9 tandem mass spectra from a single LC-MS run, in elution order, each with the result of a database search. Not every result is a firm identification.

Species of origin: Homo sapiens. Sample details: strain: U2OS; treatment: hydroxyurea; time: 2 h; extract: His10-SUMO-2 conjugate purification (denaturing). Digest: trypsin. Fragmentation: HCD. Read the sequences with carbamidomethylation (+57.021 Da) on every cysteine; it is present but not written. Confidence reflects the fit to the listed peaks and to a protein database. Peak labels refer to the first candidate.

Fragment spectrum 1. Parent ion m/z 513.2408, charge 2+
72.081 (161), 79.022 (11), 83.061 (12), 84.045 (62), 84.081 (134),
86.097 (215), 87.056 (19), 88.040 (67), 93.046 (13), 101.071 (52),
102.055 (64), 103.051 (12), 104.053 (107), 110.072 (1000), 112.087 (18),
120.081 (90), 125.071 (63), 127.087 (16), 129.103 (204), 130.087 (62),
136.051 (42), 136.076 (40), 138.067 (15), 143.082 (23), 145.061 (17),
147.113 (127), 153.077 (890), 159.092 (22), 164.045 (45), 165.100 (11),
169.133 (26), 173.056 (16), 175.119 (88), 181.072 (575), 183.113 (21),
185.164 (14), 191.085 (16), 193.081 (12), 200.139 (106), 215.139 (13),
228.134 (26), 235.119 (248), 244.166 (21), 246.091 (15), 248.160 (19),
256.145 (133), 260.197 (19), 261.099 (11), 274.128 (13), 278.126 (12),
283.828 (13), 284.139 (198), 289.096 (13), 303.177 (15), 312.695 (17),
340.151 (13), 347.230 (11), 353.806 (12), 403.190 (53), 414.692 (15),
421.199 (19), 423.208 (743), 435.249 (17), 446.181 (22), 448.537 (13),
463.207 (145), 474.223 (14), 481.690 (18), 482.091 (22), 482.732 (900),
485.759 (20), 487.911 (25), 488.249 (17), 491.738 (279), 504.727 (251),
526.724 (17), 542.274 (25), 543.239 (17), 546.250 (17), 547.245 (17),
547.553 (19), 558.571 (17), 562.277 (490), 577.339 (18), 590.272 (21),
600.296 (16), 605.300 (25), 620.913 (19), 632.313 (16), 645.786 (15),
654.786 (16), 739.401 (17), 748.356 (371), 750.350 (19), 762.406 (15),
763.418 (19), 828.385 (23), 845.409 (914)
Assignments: immonium H at 110.072 | y6 at 845.409 | a1 at 153.077 | y6^2 at 423.208 | b1 at 181.072 | y4 at 562.277 | y5 at 748.356 | prec-NH3^2 at 504.727 | int PW at 284.139 | immonium V at 72.081 | y3 at 463.207 | int PW-CO at 256.145 | y1 at 175.119 | immonium Q-NH3 at 84.045 | immonium Q at 101.071 | y6-NH3 at 828.385 | y3-NH3 at 446.181 | immonium W at 159.092 | immonium R-NH3 at 112.087 | int PWVC at 543.239 | y2 at 303.177 | y6-NH3^2 at 414.692 | int CQ at 289.096 | b2 at 278.126
Shortlist:
* [Carbamyl]-HPWVCQR (99%)
Mods: carbamylation on the N-terminus
Elemental formula: C44H64N16O11S
Intensity explained: 62%

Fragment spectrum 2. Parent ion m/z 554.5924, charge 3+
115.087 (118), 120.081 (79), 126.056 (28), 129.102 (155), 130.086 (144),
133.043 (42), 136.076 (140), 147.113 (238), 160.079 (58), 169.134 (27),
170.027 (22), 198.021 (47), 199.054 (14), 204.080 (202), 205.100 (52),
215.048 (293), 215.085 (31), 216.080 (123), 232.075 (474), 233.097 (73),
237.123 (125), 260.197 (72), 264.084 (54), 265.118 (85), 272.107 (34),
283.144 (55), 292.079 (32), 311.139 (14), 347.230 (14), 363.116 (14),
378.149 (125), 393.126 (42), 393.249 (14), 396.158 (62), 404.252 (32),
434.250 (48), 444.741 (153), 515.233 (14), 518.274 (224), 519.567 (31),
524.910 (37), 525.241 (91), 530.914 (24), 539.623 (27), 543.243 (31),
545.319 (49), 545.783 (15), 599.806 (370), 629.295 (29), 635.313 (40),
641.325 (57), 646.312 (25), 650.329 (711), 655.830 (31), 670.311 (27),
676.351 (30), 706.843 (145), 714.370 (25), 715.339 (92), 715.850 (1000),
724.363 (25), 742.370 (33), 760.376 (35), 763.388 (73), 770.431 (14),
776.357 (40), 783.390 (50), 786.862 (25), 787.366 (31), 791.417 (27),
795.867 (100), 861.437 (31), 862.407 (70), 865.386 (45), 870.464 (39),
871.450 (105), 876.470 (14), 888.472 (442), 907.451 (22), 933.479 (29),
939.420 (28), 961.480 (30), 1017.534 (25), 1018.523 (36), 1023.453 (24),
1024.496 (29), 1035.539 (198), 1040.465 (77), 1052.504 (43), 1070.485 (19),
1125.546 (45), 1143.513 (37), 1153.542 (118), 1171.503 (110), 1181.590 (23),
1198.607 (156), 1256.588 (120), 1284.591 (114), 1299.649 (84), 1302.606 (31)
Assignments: y12^2 at 715.850 | y11^2 at 650.329 | b2 at 232.075 | y8 at 888.472 | y10^2 at 599.806 | y1 at 147.113 | y9^2 at 518.274 | a2 at 204.080 | y9 at 1035.539 | y10 at 1198.607 | y1-H2O at 129.102 | y8^2 at 444.741 | y12-H2O^2 at 706.843 | y1-NH3 at 130.086 | immonium Y at 136.076 | int TY-CO at 237.123 | int MTY-H2O at 378.149 | y8-NH3 at 871.450 | y13^2 at 795.867 | int TY at 265.118 | y11 at 1299.649 | immonium F at 120.081 | int MT at 233.097 | y2 at 260.197 | int MTY at 396.158 | y11-H2O^2 at 641.325 | int YF-CO at 283.144 | int CM-CO at 264.084 | int MT-CO at 205.100 | immonium C(cam) at 133.043 | int CMT at 393.126 | y6 at 635.313 | y8-H2O at 870.464 | y9-NH3 at 1018.523 | int CM at 292.079 | y4 at 404.252 | int MT-H2O at 215.085 | y13-H2O^2 iso1 at 787.366 | y7 at 791.417 | y13-H2O^2 at 786.862 | y9-H2O at 1017.534 | y13^3 at 530.914 | y10-NH3 at 1181.590 | y3 at 347.230 | b3 at 363.116 | int YF at 311.139
Shortlist:
* ACMTYFPRACGSLK (99%)
Mods: only the fixed ones
Elemental formula: C71H112N20O20S3
Intensity explained: 70%

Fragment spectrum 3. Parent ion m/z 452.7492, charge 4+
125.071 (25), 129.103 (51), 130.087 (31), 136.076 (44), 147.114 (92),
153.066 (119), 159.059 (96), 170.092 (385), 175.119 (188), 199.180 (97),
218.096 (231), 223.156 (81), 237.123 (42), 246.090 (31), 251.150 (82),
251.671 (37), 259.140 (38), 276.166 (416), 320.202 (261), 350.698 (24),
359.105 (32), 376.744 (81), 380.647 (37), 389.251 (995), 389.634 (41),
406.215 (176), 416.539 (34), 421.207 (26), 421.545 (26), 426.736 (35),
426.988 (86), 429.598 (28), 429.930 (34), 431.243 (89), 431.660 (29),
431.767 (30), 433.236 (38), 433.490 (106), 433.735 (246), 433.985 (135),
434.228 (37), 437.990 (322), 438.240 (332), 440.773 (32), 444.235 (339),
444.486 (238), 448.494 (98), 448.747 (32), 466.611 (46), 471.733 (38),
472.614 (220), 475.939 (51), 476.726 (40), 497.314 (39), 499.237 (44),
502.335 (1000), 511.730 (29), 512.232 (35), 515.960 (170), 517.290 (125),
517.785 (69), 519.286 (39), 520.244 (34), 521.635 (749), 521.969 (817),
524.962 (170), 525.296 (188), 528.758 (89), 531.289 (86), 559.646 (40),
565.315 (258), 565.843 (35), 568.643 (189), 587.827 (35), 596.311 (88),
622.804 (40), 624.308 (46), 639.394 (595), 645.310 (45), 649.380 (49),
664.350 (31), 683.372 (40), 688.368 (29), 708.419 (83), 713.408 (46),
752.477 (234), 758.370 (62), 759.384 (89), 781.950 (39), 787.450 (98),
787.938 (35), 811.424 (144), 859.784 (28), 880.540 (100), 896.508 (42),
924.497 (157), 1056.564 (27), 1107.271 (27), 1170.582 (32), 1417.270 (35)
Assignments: y4 at 502.335 | y3 at 389.251 | y12^3 iso1 at 521.969 | y12^3 at 521.635 | y5 at 639.394 | y2 at 276.166 | y5^2 at 320.202 | y13^3 at 565.315 | y6 at 752.477 | a2 at 218.096 | y11^3 at 472.614 | y1 at 175.119 | y7 at 880.540 | prec-NH3^4 at 448.494 | b8^2 at 528.758 | y11^2 at 708.419 | int HL at 251.150 | y6^2 at 376.744 | int HL-CO at 223.156 | b10-NH3^2 at 645.310 | y12^2 at 781.950 | y8^2 at 497.314 | y2-NH3 at 259.140 | y4^2 at 251.671 | y9^2 at 565.843 | b8-NH3^2 at 520.244 | y10^3 iso1 at 429.930 | y7^2 at 440.773 | prec-NH3^4 iso1 at 448.747 | b2 at 246.090 | y7-H2O^2 at 431.767 | y10^3 at 429.598
Shortlist:
* NMFERHLQIHLITR (99%)
Mods: none
Elemental formula: C80H130N26O20S
Intensity explained: 54%

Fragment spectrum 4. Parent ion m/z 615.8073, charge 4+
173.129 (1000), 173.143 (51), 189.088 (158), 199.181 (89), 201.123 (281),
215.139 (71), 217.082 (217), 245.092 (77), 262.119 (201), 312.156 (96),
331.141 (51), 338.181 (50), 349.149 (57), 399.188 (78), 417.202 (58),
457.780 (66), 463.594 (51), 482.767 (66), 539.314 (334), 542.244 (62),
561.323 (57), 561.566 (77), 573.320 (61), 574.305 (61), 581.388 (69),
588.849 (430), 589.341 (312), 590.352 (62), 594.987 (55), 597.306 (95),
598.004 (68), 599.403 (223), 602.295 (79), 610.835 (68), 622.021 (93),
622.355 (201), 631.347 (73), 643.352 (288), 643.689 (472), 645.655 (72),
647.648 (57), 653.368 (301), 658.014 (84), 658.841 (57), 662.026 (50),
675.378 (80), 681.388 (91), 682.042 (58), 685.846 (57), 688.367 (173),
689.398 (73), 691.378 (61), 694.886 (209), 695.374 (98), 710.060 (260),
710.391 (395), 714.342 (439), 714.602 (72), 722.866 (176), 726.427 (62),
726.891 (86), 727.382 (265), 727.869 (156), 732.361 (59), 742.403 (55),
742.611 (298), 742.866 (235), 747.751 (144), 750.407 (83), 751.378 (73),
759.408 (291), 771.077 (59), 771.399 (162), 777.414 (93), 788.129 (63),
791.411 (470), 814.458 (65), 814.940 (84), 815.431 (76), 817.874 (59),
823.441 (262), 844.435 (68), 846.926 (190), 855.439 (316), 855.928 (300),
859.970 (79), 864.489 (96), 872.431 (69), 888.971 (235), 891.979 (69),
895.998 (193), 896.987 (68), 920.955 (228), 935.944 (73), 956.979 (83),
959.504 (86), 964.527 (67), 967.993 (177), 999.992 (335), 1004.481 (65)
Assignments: a2 at 173.129 | y12^2 at 791.411 | y9^2 at 588.849 | y16^2 at 999.992 | y8^2 at 539.314 | y13^2 at 855.439 | y10^2 at 653.368 | y12-CH4SO^2 at 759.408 | b2 at 201.123 | y13-CH4SO^2 at 823.441 | y14^2 at 920.955 | y11-CH4SO^2 at 694.886 | y13-NH3^2 at 846.926 | y16-CH4SO^2 at 967.993 | y11^2 at 726.891 | b6-H2O at 602.295 | y7^2 at 457.780 | int FNS at 349.149 | int FNS-H2O at 331.141
Shortlist:
* SIFNSAMQEM[Oxidation]EVYVENIRRK (99%)
Mods: oxidation on M10
Elemental formula: C105H170N30O34S2
Intensity explained: 35%

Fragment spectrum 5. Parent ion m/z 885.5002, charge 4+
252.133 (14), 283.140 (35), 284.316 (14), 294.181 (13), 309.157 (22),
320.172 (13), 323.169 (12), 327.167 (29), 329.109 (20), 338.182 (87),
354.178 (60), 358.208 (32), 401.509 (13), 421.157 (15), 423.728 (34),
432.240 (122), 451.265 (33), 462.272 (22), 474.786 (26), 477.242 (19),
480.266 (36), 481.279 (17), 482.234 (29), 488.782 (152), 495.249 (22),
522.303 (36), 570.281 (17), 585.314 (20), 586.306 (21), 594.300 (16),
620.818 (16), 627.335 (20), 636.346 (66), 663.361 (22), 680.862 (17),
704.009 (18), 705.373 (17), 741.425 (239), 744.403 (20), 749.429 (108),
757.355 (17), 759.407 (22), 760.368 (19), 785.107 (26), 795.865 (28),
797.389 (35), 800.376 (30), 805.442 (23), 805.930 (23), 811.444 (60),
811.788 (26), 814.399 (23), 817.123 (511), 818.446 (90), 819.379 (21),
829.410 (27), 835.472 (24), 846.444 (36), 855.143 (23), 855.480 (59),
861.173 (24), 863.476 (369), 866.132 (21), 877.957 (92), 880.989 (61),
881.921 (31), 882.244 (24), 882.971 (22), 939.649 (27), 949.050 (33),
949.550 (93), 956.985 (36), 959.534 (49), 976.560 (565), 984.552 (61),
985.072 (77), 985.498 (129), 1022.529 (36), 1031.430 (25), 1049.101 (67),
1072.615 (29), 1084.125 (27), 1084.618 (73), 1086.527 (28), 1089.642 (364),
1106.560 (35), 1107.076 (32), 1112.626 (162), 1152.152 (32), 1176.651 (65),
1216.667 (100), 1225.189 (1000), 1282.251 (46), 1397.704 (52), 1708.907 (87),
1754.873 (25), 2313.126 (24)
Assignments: y22^2 at 1225.189 | b9 at 976.560 | y22^3 at 817.123 | b8 at 863.476 | b10 at 1089.642 | y6 at 741.425 | y20^2 at 1112.626 | b9^2 at 488.782 | b8^2 at 432.240 | b7 at 749.429 | y22-NH3^2 at 1216.667 | y16^2 iso1 at 949.550 | b3 at 338.182 | y19^2 iso1 at 1084.618 | b6 at 636.346 | y21^2 at 1176.651 | y17^2 at 984.552 | prec-NH3^4 at 880.989 | int PQQ at 354.178 | b9-NH3 at 959.534 | b5 at 522.303 | b9-NH3^2 at 480.266 | b8-NH3 at 846.444 | int PQG at 283.140 | b8-NH3^2 at 423.728 | y16^2 at 949.050 | b4 at 451.265 | b10-NH3 at 1072.615 | int PQQQ at 482.234 | y19^2 at 1084.125 | b3-H2O at 320.172
Shortlist:
* TVHLANLNLLPQGAQATSELRQVLTKPQQQIK with an M+1 precursor (90%)
Mods: none
Elemental formula: C155H265N47O47
Intensity explained: 69%

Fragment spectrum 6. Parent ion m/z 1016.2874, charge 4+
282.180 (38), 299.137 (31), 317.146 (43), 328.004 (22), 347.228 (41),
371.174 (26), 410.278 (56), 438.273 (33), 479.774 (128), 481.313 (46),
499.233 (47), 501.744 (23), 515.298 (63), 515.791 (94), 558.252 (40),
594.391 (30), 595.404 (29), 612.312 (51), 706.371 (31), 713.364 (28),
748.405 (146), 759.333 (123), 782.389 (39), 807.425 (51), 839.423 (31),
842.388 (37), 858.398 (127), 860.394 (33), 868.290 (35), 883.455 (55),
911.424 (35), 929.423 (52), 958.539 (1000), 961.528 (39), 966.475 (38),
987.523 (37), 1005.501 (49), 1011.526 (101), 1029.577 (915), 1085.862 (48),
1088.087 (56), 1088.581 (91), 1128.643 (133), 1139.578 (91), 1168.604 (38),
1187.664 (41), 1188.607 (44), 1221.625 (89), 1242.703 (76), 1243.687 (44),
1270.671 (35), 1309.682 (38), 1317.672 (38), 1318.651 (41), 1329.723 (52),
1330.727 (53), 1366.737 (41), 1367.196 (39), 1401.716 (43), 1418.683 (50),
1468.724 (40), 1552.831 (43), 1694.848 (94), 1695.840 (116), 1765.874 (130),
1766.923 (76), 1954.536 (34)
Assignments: y8 at 958.539 | y9 at 1029.577 | y6 at 748.405 | y10 at 1128.643 | b16 at 1765.874 | y8^2 at 479.774 | b15 iso1 at 1695.840 | b29^3 at 1011.526 | b15 at 1694.848 | b20^2 iso1 at 1088.581 | y11 at 1242.703 | y9^2 at 515.298 | b20^2 at 1088.087 | int IAKP at 410.278 | b16^2 at 883.455 | y12 iso1 at 1330.727 | y12 at 1329.723 | b9-H2O at 929.423 | y15-H2O^2 at 807.425 | b13 at 1418.683 | int PLCQ at 499.233 | b11 at 1188.607 | b27-NH3^2 at 1401.716 | b3 at 317.146 | y3 at 347.228 | int PGTSTN at 558.252 | b14-H2O^2 at 782.389 | b12 at 1317.672 | int PAL at 282.180 | b25^2 at 1309.682 | b18-NH3^2 at 987.523 | b8-H2O at 842.388 | b8 at 860.394 | b3-H2O at 299.137 | b15-NH3^2 at 839.423 | int PLCQIT at 713.364 | int PLC at 371.174
Shortlist:
* TTNIAEETSKIETYIAKPALPGTSTNSNVAPLCQITVK with an M+1 precursor (85%)
* TTNIAEETSKIETYIAKPALPGTSTN[Deamidated]SNVAPLCQITVK (5%)
Mods: only the fixed ones
Elemental formula: C176H294N46O61S
Intensity explained: 73%

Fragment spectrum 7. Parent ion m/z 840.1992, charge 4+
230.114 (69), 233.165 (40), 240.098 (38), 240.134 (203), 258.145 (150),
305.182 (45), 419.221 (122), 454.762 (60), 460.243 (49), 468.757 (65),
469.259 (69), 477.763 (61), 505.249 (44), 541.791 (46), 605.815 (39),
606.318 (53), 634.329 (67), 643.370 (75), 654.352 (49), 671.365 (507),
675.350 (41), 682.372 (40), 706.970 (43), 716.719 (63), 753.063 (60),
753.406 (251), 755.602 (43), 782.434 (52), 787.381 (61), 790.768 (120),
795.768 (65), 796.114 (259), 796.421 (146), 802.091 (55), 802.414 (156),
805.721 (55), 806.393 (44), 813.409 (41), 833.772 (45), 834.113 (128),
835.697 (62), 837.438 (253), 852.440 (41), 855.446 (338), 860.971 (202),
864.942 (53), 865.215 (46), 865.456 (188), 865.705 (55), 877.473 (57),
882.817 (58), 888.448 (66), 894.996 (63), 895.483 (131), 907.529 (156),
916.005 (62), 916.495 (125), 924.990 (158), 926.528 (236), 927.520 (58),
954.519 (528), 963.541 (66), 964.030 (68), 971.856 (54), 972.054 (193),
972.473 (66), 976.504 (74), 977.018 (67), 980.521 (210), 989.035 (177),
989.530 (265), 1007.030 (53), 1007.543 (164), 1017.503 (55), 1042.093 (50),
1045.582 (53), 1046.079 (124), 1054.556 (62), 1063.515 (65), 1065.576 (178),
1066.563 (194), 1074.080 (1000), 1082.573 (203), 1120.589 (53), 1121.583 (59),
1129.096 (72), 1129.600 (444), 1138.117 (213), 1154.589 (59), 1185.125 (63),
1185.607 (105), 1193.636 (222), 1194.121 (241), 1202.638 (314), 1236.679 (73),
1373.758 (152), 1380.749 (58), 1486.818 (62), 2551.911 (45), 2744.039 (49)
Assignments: y18^2 at 1074.080 | b9 at 954.519 | b6 at 671.365 | y19-NH3^2 at 1129.600 | b8 at 855.446 | y16^2 iso1 at 989.530 | b8-H2O at 837.438 | y20-NH3^2 at 1193.636 | y19^2 at 1138.117 | y16-NH3^2 at 980.521 | b10 at 1082.573 | y14^2 at 860.971 | y18-NH3^2 at 1065.576 | y16^2 at 989.035 | y15^2 at 924.990 | y7 at 907.529 | y11 at 1373.758 | y2-NH3 at 258.145 | y15-NH3^2 at 916.495 | y17^2 iso1 at 1046.079 | b8-H2O^2 at 419.221 | a6 at 643.370 | y10 at 1236.679 | y19-H2O^2 at 1129.096 | b9-H2O^2 iso1 at 469.259 | b12^2 at 634.329 | b9-H2O^2 at 468.757 | prec-NH3^4 at 835.697 | y12 at 1486.818 | y15-H2O^2 at 916.005 | b9^2 at 477.763 | b13 at 1380.749 | y17^2 at 1045.582 | b11^2 iso1 at 606.318 | b10^2 at 541.791 | b13-NH3^2 at 682.372 | b11^2 at 605.815
Shortlist:
* LGRASWPSVQQGLQQSFLHTLDSYRILQK with an M+1 precursor (70%)
* LGRASWPSVQQ[Deamidated]GLQQSFLHTLDSYRILQK (10%)
* LGRASWPSVQQGLQ[Deamidated]QSFLHTLDSYRILQK (5%)
* other (15%)

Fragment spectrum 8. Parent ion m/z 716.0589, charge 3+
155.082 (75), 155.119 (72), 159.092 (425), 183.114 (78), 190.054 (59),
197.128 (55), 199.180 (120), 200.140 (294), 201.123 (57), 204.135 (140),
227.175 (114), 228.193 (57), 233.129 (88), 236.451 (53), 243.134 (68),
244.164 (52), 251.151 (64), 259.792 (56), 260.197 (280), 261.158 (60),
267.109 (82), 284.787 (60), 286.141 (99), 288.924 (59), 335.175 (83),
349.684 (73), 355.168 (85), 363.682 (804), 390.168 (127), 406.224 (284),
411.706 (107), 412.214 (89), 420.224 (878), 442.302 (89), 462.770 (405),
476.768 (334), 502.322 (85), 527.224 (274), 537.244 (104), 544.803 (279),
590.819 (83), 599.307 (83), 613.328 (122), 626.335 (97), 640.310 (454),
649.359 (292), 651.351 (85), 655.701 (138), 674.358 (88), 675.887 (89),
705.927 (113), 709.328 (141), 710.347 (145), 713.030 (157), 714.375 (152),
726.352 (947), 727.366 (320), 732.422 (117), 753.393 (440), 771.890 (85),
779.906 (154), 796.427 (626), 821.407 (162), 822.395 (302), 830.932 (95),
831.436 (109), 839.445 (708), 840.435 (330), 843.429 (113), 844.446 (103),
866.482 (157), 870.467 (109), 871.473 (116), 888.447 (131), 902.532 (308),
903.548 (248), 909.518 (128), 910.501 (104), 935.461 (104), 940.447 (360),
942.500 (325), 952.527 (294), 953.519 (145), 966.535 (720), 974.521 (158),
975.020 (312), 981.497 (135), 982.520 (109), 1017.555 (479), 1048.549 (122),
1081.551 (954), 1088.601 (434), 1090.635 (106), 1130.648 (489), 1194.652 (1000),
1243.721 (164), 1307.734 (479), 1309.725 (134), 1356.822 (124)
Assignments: y10 at 1194.652 | y9 at 1081.551 | b6 at 726.352 | b7^2 at 420.224 | b6^2 at 363.682 | y8 at 966.535 | b7 at 839.445 | y6 at 796.427 | y10-CH4SO at 1130.648 | y11 at 1307.734 | int PYEHL at 640.310 | int PYEHLI at 753.393 | b8^2 at 476.768 | y8-CH4SO at 902.532 | b2 at 200.140 | b8 at 952.527 | y5 at 649.359 | y2 at 260.197 | int PYEH at 527.224 | b6-NH3 at 709.328 | y7 at 909.518 | int PYE at 390.168 | y12-CH4SO at 1356.822 | int LI-CO at 199.180 | int LI at 227.175 | b7-NH3^2 at 411.706 | b16-NH3^2 at 935.461 | int IDG at 286.141 | b12^2 at 675.887 | b6-NH3^2 at 355.168 | y4 at 502.322 | b10^2 at 590.819 | int EH at 267.109 | b2-NH3 at 183.114 | int EI at 243.134 | int HL at 251.151 | int LF at 261.158
Shortlist:
* KAPYEHLIIDGLFM[Oxidation]EILK (99%)
Mods: oxidation on M14
Elemental formula: C101H160N22O27S
Intensity explained: 56%

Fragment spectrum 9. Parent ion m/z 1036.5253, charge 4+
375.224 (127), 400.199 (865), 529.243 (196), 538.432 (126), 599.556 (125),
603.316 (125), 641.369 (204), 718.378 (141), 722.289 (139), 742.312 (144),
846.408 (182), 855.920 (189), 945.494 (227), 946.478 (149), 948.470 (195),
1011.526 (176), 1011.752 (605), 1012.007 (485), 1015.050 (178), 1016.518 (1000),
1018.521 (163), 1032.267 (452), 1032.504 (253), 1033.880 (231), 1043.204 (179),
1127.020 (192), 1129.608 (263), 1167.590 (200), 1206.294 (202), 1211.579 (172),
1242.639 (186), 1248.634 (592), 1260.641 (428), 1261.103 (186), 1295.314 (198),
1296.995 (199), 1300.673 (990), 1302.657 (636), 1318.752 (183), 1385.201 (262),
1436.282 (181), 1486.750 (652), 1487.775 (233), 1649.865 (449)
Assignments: y9 at 1016.518 | y12 at 1300.673 | b3 at 400.199 | y13 at 1486.750 | y34^3 at 1302.657 | y29^2 at 1649.865 | y10 at 1129.608 | y8 at 945.494 | b4 at 529.243 | y15^2 at 855.920 | y7 at 846.408 | y3 at 375.224
Shortlist:
* VHYENNSPFLTITSMTRVIEVSHWGNIAVEENVDLK with an M+1 precursor (75%)
* VHYEN[Deamidated]NSPFLTITSMTRVIEVSHWGNIAVEENVDLK (5%)
* VHYENN[Deamidated]SPFLTITSMTRVIEVSHWGNIAVEENVDLK (5%)